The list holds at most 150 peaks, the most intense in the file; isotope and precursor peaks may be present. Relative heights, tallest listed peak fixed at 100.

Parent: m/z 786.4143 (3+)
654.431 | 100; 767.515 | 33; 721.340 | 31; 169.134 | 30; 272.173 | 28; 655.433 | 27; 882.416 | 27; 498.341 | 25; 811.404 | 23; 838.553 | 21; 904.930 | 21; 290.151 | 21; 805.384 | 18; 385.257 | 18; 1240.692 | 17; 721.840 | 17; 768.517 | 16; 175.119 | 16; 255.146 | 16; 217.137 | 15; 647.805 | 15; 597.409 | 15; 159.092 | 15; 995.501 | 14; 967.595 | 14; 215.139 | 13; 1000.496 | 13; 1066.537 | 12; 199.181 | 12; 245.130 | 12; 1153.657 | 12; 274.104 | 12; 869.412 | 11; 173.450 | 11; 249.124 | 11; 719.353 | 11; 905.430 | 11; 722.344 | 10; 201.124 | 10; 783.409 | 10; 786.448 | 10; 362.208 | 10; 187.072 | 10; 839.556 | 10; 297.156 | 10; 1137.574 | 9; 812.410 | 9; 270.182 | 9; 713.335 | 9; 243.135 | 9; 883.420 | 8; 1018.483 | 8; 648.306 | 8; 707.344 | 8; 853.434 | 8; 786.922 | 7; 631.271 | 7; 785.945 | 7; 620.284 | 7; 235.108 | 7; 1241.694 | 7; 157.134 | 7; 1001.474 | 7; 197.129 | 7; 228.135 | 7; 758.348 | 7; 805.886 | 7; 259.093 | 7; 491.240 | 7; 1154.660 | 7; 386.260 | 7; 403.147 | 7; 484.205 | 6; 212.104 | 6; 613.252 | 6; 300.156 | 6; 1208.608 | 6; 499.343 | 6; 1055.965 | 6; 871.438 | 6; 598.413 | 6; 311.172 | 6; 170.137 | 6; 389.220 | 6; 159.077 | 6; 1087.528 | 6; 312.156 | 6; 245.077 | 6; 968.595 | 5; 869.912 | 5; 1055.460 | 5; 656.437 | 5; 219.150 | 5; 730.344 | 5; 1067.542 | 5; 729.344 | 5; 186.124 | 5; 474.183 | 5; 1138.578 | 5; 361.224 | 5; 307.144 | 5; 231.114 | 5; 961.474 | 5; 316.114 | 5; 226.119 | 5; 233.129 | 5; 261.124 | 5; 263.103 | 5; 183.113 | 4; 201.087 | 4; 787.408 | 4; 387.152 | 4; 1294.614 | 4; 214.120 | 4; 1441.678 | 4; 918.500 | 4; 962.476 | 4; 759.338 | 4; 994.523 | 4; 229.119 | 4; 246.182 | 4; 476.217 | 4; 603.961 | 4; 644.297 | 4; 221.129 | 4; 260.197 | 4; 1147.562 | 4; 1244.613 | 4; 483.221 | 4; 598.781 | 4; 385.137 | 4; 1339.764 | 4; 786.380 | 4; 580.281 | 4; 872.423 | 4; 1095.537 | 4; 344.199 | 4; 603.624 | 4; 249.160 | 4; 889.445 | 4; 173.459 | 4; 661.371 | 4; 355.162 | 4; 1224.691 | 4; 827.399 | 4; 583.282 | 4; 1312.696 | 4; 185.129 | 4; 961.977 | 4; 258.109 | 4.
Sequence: AAFVNDGTIEVSGEEAIGVILPR
Posterior probability: 0.99
Other candidates: none
Mods: none
Formula: C104H169N27O35
Theoretical neutral mass: 2356.2274 Da
Taxon: Fusobacterium nucleatum
Order taken from the database: A1-F3, N5-I9, G13-E14
Matched peaks: y6 at 654.43, y7 at 767.52, y2 at 272.17, y6 13C at 655.43, y4 at 498.34, y8 at 838.55, b3 at 290.15, y3 at 385.26, y12 at 1240.69, y7 13C at 768.52, y1 at 175.12, y2-NH3 at 255.15, y5 at 597.41, y9 at 967.60, y11 at 1153.66, internal-DGT at 274.10, y8 13C at 839.56, internal-IGV at 270.18, b10 at 1018.48, y12 13C at 1241.69, b8-H2O at 758.35, y11 13C at 1154.66, y3 13C at 386.26, internal-SGEE at 403.15, y4 13C at 499.34, b9-H2O at 871.44, y5 13C at 598.41, b4 at 389.22, y9 13C at 968.60, y6 13C2 at 656.44, a4 at 361.22, internal-GEE at 316.11, internal-GEEA at 387.15, b8-NH3 at 759.34, internal-FVND at 476.22, y13 at 1339.76, b9-NH3 at 872.42, b9 at 889.45

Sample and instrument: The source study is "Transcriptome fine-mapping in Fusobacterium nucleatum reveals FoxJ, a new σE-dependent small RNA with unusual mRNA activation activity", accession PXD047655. Source species: Fusobacterium nucleatum subsp. nucleatum ATCC 23726. Sample details: strain: ATCC 23726; material: cells; genome: NZ_CP028109.1. Digestion was done with trypsin. Recorded with HCD fragmentation (instrument: Orbitrap Fusion).